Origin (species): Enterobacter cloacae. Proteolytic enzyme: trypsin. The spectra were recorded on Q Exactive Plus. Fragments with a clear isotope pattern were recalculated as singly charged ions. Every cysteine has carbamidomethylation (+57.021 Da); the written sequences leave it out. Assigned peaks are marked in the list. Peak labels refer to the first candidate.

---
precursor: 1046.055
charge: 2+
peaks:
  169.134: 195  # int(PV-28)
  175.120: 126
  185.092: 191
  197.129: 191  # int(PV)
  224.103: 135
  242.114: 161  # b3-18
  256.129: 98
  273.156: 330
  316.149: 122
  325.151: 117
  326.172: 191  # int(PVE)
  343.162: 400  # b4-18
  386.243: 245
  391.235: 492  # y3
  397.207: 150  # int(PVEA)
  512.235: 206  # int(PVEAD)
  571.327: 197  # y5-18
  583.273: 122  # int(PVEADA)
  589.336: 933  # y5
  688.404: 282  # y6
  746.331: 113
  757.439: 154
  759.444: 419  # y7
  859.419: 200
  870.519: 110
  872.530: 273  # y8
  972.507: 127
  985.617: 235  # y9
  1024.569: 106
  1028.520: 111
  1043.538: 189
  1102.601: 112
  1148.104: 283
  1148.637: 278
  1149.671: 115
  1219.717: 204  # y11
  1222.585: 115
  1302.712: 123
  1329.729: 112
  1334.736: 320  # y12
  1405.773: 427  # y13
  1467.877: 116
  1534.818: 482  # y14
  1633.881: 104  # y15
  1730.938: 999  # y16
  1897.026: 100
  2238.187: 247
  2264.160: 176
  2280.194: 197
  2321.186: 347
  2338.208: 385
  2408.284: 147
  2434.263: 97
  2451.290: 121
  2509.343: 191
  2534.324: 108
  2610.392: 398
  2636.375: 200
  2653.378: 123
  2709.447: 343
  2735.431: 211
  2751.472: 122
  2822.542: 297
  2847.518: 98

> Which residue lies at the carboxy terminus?
Lysine, K.

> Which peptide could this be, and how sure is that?
ASTTPVEADAYLIAVPTPFK (99%)

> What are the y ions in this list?
y3, y5, y6, y7, y8, y9, y11, y12, y13, y14, y15 and y16.

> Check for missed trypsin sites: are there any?
None present.